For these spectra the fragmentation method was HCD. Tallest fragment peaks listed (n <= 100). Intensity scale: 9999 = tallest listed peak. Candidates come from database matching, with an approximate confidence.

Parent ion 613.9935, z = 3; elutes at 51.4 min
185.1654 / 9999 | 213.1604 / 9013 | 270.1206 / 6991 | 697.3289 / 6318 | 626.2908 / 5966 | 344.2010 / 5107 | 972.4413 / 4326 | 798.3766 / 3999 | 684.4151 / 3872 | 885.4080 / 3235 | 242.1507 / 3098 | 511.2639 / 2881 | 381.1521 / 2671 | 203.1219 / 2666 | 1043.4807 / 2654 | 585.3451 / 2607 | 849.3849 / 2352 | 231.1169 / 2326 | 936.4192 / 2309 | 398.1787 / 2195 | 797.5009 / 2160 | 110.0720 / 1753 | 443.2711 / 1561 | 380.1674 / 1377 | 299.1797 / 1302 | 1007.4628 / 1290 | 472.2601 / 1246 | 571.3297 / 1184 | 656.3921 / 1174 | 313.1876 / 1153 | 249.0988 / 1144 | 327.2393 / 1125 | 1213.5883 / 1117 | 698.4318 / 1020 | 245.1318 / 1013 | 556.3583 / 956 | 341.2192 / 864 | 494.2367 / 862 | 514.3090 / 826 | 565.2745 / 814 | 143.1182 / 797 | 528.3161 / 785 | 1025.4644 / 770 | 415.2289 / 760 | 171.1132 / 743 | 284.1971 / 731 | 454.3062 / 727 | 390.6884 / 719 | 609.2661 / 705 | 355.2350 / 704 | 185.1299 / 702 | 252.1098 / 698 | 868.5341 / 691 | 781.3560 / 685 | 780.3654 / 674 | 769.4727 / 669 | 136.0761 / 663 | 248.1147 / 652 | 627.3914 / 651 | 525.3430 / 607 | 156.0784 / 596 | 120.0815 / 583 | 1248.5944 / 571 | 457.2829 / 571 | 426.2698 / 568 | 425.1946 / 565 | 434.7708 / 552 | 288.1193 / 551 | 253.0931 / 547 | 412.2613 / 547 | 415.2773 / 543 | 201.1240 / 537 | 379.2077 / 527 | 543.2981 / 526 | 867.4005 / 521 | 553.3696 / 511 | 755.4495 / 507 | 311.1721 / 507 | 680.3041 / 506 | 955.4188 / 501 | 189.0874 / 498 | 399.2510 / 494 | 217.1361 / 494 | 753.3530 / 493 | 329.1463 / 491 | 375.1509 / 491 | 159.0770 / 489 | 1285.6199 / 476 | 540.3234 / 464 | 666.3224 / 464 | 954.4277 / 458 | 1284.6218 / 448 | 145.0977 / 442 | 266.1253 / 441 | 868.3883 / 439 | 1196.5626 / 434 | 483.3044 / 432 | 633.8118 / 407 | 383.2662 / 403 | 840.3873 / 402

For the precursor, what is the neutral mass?
It comes to 1838.959 Da, via (m/z − 1.00728) × 3.

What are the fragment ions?
Imm-H at 110.0720 | internal GL-CO at 143.1182 | internal AS at 159.0770 | internal GL at 171.1132 | internal LA at 185.1299 | a2 at 185.1654 | internal ST at 189.0874 | internal MV-CO at 203.1219 | b2 at 213.1604 | internal LM-CO at 217.1361 | internal MV at 231.1169 | internal IQ at 242.1507 | internal LM at 245.1318 | y2-H2O at 252.1098 | y2-NH3 at 253.0931 | internal QH at 266.1253 | y2 at 270.1206 | internal VLA at 284.1971 | internal TAD at 288.1193 | internal AGLA at 313.1876 | internal VLAG at 341.2192 | b3 at 344.2010 | internal LAGL at 355.2350 | internal STAD at 375.1509 | internal IQH at 379.2077 | y3-H2O at 380.1674 | y3-NH3 at 381.1521 | y7-H2O++ at 390.6884 | y3 at 398.1787 | a4 at 415.2773 | b4 at 443.2711 | internal LMVL at 457.2829 | y4-NH3 at 494.2367 | y4 at 511.2639 | b5 at 556.3583 | y5-NH3 at 609.2661 | y5 at 626.2908 | b6 at 627.3914 | y13-H2O++ at 633.8118 | y6-NH3 at 680.3041 | b7 at 684.4151 | y6 at 697.3289 | y7-H2O at 780.3654 | y7-NH3 at 781.3560 | b8 at 797.5009 | y7 at 798.3766 | y8-H2O at 867.4005 | y8-NH3 at 868.3883 | b9 at 868.5341 | y8 at 885.4080 | y9-H2O at 954.4277 | y9-NH3 at 955.4188 | y9 at 972.4413 | y10-H2O at 1025.4644 | y10 at 1043.4807 | y12-NH3 at 1196.5626 | y12 at 1213.5883 | y13 at 1284.6218 | y13 iso1 at 1285.6199

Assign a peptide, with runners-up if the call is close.
1. VLMVLAGLASSTADIQHN - confident, 99%

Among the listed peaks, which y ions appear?
y2, y3, y4, y5, y6, y7, y8, y9, y10, y12 and y13.